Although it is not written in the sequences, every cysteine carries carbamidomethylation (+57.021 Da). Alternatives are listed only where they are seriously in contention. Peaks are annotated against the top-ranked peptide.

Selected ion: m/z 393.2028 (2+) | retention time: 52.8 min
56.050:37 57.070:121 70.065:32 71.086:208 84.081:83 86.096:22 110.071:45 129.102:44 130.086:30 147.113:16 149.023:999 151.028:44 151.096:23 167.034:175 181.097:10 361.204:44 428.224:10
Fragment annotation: 147.113 = y(1) +K | 428.224 = y(4) +GSH | 129.102 = y(1)-H2O | 130.086 = y(1)-NH3 | 181.097 = b(2)-CH4SO | 361.204 = precursor-CH4SO^2 | 70.065 = imm(P) | 84.081 = imm(K-NH3) | 86.096 = imm(L/I) | 110.071 = imm(H)
Leading candidate: M(ox)PLGSHK 0.90
Modified residues: oxidation on M1; Theoretical neutral mass: 784.3902 Da; Mass error: +1.1 ppm; Share of listed intensity explained: 17%; From protein: Phosphogluconate dehydratase (edd, P56111); Organism: Helicobacter pylori; Residues the ladder does not order: M1-L3, G4-H6

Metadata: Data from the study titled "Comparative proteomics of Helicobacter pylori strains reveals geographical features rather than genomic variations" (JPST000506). Protease used: trypsin.